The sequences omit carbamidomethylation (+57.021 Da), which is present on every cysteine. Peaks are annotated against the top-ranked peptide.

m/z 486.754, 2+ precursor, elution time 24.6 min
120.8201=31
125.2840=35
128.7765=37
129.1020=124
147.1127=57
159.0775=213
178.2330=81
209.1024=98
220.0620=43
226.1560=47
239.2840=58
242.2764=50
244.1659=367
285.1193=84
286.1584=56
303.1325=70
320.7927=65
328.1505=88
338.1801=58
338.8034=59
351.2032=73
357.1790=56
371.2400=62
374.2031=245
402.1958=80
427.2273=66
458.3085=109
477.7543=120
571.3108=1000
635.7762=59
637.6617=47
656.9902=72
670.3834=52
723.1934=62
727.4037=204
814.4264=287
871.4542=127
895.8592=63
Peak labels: 147.1127 y1, 244.1659 y2, 571.3108 y5, 286.1584 y5++, 670.3834 y6, 727.4037 y7, 814.4264 y8, 871.4542 y9, 159.0775 b2, 303.1325 b4, 402.1958 b5, 129.1020 y1-H2O, 226.1560 y2-H2O, 427.2273 y9-H2O++, 285.1193 b4-H2O, 374.2031 a5, 477.7543 p-H2O++, 328.1505 int. PTE
Candidate: TGSGVPTEPK (0.99)
Modifications: none | Elemental formula: C41H69N11O16 | Explained intensity: 73% | Backbone bonds with an ion: 7 of 9 | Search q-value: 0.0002

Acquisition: The protease here was trypsin. Run on Orbitrap Fusion Lumos, fragmented with HCD.